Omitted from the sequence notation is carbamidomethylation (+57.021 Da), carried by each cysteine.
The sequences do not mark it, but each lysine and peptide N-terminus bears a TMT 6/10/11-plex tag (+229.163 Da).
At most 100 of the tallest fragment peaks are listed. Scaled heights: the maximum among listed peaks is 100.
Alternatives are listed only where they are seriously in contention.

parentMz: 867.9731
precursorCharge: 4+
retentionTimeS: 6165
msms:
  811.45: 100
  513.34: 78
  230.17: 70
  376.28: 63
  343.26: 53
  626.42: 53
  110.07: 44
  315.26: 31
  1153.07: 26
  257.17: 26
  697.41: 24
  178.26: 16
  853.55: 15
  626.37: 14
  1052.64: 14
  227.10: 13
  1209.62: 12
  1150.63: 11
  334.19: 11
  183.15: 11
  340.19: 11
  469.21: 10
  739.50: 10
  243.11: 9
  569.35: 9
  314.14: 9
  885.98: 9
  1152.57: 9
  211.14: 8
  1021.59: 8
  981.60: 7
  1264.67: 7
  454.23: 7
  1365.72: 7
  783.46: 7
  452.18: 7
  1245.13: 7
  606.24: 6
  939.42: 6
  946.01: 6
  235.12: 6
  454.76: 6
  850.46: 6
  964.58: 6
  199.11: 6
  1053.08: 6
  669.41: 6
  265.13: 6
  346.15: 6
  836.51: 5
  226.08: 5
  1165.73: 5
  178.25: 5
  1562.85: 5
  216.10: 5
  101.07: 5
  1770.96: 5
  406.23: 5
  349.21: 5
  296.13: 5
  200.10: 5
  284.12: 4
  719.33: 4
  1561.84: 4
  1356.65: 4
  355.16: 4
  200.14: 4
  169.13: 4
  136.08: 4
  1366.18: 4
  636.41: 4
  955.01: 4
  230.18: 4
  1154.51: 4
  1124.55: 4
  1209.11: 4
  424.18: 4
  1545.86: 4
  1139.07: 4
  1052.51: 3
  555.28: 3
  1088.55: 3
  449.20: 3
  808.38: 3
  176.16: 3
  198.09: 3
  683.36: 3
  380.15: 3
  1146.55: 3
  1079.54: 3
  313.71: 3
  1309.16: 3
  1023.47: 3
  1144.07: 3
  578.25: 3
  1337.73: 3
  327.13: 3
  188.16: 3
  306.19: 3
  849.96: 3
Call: IPEGANPLENTPVHPESYELAQNILHK
Probability correct: 99%
PTMs: only the fixed ones | Elemental formula: C150[13C]8H248N38[15N]2O47 | Calculated mass: 3467.8455 Da | Precursor error: +5.1 ppm | Matched intensity: 80% | Backbone bonds with an ion: 19 of 26 | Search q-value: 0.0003 | Protein: RNA binding S1 domain protein (Dhaf_1388, B8G2C6) | Observed mass: 3467.863 Da | Order not shown by the fragments: P2-E3, P7-L8, P12-V13, P15-E19
Fragment matches:
101.07 imm Q
110.07 imm H
136.08 imm Y
183.15 internal-PL-CO
198.09 internal-NT-H2O
199.11 internal-TP
200.10 internal-AQ
211.14 internal-PL
216.10 internal-NT
227.10 internal-PE
230.17 cleaved tag
235.12 internal-HP
243.11 internal-QN
257.17 y2++
284.12 internal-PEG
296.13 internal-PES-H2O
313.71 y3++
314.14 internal-PES
315.26 a1
334.19 internal-PVH
340.19 internal-PLE
343.26 b1
355.16 internal-PEGA
376.28 y1
380.15 internal-ESY
454.23 internal-NPLE
469.21 internal-PEGAN
513.34 y2
555.28 internal-PLENT
569.35 b3
606.24 internal-PESYE
626.37 b4
626.42 y3
669.41 a5
697.41 b5
719.33 internal-PESYEL
739.50 y4
783.46 a6
811.45 b6
849.96 b14++
853.55 y5
885.98 y13++
946.01 y14-NH3++
964.58 y6-NH3
981.60 y6
1021.59 b8
1052.64 y7
1079.54 b18-NH3++
1144.07 b19-NH3++
1150.63 b9
1152.57 b19++
1165.73 y8
1209.11 b20++
1264.67 b10
1337.73 a11
1365.72 b11
1561.84 b13
1562.85 b13 isotope
1770.96 y13

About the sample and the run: Species: Desulfitobacterium hafniense DCB-2. Sample details: strain: DCB-2; material: cells; extract: OFF-Gel peptide fraction; fraction: 03. The sample was digested using trypsin. Instrument = Orbitrap Fusion Lumos; fragmentation = HCD.